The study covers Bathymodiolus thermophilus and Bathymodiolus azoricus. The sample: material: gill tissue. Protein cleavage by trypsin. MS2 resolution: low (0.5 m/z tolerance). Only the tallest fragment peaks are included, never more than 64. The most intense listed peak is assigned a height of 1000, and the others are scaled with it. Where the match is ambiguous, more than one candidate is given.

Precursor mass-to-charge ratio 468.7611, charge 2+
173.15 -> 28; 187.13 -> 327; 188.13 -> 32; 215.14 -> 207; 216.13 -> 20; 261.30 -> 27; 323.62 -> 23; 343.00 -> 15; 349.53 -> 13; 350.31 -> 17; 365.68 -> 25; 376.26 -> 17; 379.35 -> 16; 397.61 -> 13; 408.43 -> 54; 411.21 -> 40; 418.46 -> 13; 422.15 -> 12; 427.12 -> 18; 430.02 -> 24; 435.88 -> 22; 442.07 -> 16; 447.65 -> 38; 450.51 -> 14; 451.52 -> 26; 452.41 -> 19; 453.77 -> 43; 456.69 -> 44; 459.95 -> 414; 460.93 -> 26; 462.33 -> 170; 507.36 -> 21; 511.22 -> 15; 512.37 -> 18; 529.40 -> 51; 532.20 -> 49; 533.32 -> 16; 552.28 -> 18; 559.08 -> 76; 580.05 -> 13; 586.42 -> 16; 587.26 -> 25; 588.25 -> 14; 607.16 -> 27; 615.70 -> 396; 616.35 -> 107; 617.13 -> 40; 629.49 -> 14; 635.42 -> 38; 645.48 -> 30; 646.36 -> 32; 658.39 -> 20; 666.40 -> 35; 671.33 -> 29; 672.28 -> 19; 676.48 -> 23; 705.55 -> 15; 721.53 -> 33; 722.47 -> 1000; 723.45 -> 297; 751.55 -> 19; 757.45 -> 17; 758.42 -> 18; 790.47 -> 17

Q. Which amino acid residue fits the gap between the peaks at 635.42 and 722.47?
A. The match is serine (S): gap 87.05, residue mass 87.03.

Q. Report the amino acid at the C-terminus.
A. It is lysine (K).

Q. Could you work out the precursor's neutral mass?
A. Multiplying (m/z − 1.00728) by 2 gives a neutral mass of 935.508 Da.

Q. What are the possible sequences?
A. TISQVFNK
Estimated confidence: 0.99

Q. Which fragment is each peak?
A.
187.13,a2+
215.14,b2+
261.30,y2+
408.43,y3+
459.95,precursor-H2O++
507.36,y4+
529.40,b5+
635.42,y5+
658.39,b6-H2O+
676.48,b6+
722.47,y6+
723.45,y6+ iso1